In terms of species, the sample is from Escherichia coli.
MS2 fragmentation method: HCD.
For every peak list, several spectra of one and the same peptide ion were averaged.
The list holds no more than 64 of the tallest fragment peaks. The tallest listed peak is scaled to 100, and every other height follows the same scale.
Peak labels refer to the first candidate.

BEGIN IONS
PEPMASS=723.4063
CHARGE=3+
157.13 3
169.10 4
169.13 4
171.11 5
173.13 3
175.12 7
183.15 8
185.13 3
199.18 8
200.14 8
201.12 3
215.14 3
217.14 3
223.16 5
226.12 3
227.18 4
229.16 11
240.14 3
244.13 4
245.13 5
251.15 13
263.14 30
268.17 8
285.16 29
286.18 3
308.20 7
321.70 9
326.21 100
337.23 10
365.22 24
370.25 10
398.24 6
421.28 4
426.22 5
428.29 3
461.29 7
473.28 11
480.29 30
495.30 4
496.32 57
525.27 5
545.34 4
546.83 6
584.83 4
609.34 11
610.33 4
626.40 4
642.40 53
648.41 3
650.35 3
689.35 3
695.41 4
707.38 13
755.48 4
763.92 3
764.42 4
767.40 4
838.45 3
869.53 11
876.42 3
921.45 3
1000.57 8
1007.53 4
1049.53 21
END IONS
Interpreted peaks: y(1) +R (175.12); y(5) (545.34); y(6) +P (642.40); y(6) 2+ (321.70); y(7) +I (755.48); y(8) +N (869.53); y(9) +M (1000.57); b(2) +LL (227.18); b(5) +KRD (626.40); b(10) 2+ (584.83); b(11) 2+ +M (650.35); b(12) 2+ +N (707.38); b(13) 2+ +I (763.92); b(3)-H2O 2+ (169.13); a(2) (199.18); internal PAV (268.17); b(13) 2+ 13C (764.42)
Proposed peptide: LLKRDPLNSMMNIPAVLSR (0.90)
Modified residues: none; Formula: C94H166N28O26S2; Intensity explained: 23%; Cleavages seen: 8 of 18; Order not fixed by the main ion series: K3-D5, P6-M10, A15-S18